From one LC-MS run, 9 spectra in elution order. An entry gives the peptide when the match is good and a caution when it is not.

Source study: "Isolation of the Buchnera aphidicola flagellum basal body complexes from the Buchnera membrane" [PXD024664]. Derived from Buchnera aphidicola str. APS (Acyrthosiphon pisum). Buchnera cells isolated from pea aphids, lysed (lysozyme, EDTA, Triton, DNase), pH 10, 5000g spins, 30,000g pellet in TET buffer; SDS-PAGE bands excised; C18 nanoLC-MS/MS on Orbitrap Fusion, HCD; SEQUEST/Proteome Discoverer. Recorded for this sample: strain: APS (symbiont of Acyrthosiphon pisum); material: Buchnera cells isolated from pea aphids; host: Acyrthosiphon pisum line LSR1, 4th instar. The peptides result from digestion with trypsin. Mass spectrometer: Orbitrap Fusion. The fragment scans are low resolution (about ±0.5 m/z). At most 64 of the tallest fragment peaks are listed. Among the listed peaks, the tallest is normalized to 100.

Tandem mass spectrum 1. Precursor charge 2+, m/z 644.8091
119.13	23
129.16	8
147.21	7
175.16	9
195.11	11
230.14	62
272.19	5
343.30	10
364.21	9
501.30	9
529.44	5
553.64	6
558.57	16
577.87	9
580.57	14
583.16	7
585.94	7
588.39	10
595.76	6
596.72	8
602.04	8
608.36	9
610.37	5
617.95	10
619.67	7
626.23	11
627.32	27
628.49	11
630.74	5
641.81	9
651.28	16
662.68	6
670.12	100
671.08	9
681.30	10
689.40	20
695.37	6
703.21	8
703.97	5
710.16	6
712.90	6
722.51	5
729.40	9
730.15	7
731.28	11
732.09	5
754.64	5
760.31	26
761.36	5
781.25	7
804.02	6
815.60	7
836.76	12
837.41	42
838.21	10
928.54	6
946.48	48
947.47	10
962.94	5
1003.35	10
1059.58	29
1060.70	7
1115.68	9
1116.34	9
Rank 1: KVMDHYENPR [toss-up, 40%]; alternatively something unlisted [toss-up, 60%]
Fragment matches: 175.16 = y1; 272.19 = y2

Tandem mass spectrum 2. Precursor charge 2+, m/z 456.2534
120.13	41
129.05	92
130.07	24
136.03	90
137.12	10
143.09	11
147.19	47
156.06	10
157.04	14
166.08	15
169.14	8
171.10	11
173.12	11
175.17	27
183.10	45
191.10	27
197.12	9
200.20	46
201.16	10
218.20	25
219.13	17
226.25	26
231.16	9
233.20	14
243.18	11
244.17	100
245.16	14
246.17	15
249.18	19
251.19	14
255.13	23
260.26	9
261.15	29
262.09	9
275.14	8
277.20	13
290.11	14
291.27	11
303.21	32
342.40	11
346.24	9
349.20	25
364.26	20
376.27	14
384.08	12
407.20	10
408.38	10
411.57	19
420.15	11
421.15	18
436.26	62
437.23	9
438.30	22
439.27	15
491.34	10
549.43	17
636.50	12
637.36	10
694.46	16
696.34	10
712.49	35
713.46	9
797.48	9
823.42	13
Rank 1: KFFIDNK [likely, 80%]; alternatively something unlisted [long shot, 20%]
Fragment matches: 120.13 = imm F; 129.05 = y1-18; 147.19 = y1; 243.18 = y2-18; 261.15 = y2; 376.27 = y3; 636.50 = y5

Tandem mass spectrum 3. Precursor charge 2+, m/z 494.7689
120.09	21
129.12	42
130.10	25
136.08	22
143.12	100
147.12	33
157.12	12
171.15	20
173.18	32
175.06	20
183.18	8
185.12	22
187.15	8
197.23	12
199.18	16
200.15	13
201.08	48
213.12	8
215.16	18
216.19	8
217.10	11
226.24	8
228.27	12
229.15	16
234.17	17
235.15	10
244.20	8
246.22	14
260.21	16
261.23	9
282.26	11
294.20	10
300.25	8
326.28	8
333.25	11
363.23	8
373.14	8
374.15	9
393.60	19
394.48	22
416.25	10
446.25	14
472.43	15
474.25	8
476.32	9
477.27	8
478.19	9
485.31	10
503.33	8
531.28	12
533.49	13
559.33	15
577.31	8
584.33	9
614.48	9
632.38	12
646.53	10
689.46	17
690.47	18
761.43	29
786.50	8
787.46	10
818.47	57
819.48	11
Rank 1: GIGDDSALIK [near certain, 98%]
Protein: Thiamine-monophosphate kinase (thiL, P57532)
Location: 26-35
Order taken from the database: G1-I2, S6-L8
Fragment matches: 129.12 = y1-18; 143.12 = a2; 147.12 = y1; 171.15 = b2; 228.27 = b3; 260.21 = y2; 531.28 = y5; 646.53 = y6; 761.43 = y7; 818.47 = y8; 819.48 = y8 isotope

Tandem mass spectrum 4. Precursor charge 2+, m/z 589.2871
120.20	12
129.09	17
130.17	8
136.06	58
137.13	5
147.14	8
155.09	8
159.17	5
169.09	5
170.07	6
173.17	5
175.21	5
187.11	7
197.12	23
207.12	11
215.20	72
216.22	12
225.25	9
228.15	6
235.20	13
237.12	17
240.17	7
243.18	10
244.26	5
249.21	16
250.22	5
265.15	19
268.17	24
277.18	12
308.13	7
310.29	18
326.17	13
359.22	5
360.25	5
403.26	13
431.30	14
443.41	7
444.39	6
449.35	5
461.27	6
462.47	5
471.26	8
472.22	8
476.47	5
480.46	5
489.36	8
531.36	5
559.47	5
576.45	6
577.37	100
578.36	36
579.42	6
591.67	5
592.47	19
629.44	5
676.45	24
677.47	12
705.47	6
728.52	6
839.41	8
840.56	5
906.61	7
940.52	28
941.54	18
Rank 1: not identified

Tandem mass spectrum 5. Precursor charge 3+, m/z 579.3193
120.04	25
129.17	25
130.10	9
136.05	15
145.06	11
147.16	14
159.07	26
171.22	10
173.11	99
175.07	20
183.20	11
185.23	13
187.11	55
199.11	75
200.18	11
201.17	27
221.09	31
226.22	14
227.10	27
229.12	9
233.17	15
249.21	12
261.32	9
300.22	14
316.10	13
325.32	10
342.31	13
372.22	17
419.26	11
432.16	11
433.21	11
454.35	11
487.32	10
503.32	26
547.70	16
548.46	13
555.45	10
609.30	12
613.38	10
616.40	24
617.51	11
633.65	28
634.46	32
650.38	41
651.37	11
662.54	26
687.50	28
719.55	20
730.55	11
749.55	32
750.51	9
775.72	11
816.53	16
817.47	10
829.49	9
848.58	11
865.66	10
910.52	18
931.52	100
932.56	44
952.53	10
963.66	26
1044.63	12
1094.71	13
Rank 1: DALIVDMIHENIPKK [very likely, 85%]; alternatively something unlisted [long shot, 15%]
Protein: Dihydrolipoyl dehydrogenase (lpdA, P57303)
Location: 246-260
Order taken from the database: D1-A2, V5-D6, M7-I8, H9-I12, P13-K14
Fragment matches: 147.16 = y1; 159.07 = a2; 187.11 = b2; 300.22 = b3; 372.22 = y3; 433.21 = y7^2+; 555.45 = y9^2+; 609.30 = b6-18; 662.54 = y11^2+; 775.72 = y13^2+; 865.66 = y7

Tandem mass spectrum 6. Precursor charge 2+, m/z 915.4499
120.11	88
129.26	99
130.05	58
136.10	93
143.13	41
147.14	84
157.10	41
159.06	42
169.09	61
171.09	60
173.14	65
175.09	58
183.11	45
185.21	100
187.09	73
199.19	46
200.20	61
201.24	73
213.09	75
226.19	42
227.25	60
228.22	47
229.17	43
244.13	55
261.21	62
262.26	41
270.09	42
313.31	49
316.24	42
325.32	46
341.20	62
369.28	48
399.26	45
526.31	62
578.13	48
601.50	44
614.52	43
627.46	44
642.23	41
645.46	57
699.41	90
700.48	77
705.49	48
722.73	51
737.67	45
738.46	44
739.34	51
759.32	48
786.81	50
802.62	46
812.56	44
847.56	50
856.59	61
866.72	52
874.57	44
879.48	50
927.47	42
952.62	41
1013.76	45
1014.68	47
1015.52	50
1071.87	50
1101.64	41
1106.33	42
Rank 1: no confident match

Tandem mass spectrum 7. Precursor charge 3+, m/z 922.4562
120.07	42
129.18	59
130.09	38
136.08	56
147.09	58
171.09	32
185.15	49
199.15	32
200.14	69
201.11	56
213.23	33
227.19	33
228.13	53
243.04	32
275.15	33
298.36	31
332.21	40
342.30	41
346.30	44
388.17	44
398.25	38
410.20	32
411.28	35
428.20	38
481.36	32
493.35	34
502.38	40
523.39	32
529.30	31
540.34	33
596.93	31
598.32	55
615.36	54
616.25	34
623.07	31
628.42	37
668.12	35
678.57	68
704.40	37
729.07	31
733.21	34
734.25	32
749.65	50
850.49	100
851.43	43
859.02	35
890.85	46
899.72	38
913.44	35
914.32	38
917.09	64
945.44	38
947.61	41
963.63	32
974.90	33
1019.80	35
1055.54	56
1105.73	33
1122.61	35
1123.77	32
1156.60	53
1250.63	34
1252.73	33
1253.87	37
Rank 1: unknown

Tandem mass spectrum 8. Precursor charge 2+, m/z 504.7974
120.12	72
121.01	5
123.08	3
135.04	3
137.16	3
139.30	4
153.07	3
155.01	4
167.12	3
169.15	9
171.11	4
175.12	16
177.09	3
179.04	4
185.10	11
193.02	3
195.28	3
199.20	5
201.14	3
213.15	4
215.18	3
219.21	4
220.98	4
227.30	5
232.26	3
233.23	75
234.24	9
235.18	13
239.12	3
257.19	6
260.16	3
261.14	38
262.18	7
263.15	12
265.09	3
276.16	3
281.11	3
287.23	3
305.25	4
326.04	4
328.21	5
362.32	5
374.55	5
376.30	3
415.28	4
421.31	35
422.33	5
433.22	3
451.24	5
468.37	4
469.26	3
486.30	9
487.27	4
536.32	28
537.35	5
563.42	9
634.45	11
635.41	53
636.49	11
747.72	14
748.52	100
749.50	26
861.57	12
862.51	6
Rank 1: FLLVDFVR [very likely, 95%]
Protein: Asparagine--tRNA ligase (asnS, P57441)
Location: 303-310
Order taken from the database: F6-V7
Fragment matches: 175.12 = y1; 233.23 = a2; 257.19 = y2-17; 261.14 = b2; 421.31 = y3; 422.33 = y3 isotope; 536.32 = y4; 537.35 = y4 isotope; 635.41 = y5; 636.49 = y5 isotope; 748.52 = y6; 749.50 = y6 isotope; 861.57 = y7; 862.51 = y7 isotope

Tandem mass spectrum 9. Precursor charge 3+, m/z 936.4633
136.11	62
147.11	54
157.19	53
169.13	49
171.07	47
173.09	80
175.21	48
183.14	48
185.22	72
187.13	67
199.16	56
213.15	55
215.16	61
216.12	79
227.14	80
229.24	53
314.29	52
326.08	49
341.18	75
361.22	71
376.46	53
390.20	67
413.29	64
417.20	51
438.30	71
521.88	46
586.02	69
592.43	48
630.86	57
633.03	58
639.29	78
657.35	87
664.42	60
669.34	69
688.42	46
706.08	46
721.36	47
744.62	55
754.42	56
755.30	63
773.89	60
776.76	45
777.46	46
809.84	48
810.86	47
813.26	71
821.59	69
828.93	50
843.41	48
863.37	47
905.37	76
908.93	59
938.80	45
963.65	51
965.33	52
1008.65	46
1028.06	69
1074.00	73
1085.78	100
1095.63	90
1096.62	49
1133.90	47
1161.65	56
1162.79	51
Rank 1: no confident match